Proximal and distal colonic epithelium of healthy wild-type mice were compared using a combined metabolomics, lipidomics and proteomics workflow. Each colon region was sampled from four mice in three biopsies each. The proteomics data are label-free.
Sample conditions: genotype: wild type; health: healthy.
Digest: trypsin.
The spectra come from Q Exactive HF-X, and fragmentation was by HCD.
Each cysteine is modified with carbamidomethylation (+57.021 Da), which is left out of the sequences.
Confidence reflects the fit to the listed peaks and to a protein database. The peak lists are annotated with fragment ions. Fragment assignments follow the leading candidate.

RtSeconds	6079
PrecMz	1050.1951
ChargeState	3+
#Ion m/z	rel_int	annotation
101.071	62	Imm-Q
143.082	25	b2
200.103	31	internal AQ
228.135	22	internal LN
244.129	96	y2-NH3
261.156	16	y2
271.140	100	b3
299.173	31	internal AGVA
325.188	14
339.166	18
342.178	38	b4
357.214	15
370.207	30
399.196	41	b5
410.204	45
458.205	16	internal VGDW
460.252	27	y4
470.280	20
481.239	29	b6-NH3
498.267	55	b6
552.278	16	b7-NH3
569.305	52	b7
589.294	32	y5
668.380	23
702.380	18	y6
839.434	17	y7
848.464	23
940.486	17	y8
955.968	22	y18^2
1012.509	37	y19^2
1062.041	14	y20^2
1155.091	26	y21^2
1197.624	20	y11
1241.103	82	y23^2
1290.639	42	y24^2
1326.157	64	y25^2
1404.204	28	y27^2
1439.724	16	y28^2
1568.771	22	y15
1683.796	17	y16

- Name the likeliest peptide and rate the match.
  {"AAQAGVAVGDWVLNIDGENAGSLTHIEAQNK": "near certain"}

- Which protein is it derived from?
  PDZ and LIM domain protein 7 (Pdlim7, Q3TJD7), residues 39 to 69.